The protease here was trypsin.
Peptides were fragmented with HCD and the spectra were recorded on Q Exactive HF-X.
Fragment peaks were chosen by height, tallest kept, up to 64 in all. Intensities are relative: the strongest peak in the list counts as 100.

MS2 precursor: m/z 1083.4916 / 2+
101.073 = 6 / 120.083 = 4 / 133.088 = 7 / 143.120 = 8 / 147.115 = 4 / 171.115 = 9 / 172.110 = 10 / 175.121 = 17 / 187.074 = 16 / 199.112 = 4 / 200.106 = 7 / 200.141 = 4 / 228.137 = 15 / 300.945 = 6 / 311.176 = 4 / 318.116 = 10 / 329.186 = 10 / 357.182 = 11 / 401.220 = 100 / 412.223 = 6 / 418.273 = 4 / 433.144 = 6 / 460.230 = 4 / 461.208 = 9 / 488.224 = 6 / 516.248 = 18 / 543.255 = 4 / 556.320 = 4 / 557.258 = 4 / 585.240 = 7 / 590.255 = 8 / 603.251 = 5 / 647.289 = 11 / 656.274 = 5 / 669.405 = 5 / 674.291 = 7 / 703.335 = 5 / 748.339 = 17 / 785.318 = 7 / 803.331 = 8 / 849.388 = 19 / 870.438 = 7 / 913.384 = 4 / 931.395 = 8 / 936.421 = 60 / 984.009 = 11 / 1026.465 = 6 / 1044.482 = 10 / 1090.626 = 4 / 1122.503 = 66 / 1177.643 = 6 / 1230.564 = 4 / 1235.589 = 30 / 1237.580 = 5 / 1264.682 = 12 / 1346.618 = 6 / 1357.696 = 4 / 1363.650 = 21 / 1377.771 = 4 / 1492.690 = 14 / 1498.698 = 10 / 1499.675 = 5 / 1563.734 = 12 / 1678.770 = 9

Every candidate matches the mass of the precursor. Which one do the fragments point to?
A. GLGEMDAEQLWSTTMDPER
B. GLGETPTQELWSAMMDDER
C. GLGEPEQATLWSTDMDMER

It is A, GLGEMDAEQLWSTTMDPER.

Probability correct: 99%
Peak assignments: 101.07 is Imm-Q, 143.12 is a2, 171.12 is b2, 175.12 is y1, 187.07 is int GE, 200.14 is a3, 228.14 is b3, 318.12 is int GEM, 357.18 is b4, 401.22 is y3, 433.14 is int GEMD, 460.23 is a5, 488.22 is b5, 516.25 is y4, 585.24 is b6-H2O, 603.25 is b6, 647.29 is y5, 656.27 is b7-H2O, 674.29 is b7, 748.34 is y6, 785.32 is b8-H2O, 803.33 is b8, 849.39 is y7, 913.38 is b9-H2O, 931.40 is b9, 936.42 is y8, 1026.47 is b10-H2O, 1044.48 is b10, 1122.50 is y9, 1230.56 is b11, 1235.59 is y10, 1346.62 is y11-NH3, 1363.65 is y11, 1492.69 is y12, 1563.73 is y13, 1678.77 is y14
Likely interfering peptide: NITLNIPLMSASM[Oxidation]DTVTDSK, 2+, precursor 1084.05. Ions: 147.12 is y1, 329.19 is b3, 556.32 is b5, 669.41 is b6, 1498.70 is y14